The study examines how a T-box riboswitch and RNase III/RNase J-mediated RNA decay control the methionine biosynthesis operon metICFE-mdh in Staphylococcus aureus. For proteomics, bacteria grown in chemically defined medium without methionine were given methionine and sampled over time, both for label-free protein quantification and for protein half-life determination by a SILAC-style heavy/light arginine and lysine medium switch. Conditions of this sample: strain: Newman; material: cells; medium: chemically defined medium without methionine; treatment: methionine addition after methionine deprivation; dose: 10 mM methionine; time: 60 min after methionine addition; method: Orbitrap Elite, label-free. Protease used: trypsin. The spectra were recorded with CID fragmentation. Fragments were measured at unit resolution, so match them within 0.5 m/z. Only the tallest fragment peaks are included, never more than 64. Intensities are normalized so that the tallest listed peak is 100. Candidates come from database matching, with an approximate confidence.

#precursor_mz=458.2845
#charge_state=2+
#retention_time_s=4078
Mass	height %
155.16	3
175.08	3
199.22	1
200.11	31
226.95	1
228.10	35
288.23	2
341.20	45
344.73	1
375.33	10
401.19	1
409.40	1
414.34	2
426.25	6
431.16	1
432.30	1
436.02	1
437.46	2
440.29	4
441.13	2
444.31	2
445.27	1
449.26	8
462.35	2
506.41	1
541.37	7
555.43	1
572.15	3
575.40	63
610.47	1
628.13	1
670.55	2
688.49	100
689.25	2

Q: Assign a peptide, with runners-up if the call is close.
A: {"[Carbamidomethyl]-GLLISSIR": 0.85}

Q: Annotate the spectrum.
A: y6 at 688.49, y5 at 575.40, b3 at 341.20, b2 at 228.10, a2 at 200.11, y3 at 375.33, p-H2O^2+ at 449.26, b5 at 541.37, a4 at 426.25, y1 at 175.08, y4 at 462.35

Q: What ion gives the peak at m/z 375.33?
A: Ion y3 is the peak at m/z 375.33: the last 3 residues (SIR), charge 1+.

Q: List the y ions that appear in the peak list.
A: y1, y3, y4, y5 and y6.

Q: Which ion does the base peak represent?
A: The ion y6 accounts for m/z 688.49: the last 6 residues (LISSIR), charge 1+.

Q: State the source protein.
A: Pyruvate dehydrogenase E1 component subunit beta (pdhB, P0A0A3), residues 156 to 163 (other genes whose proteins hold it: 2).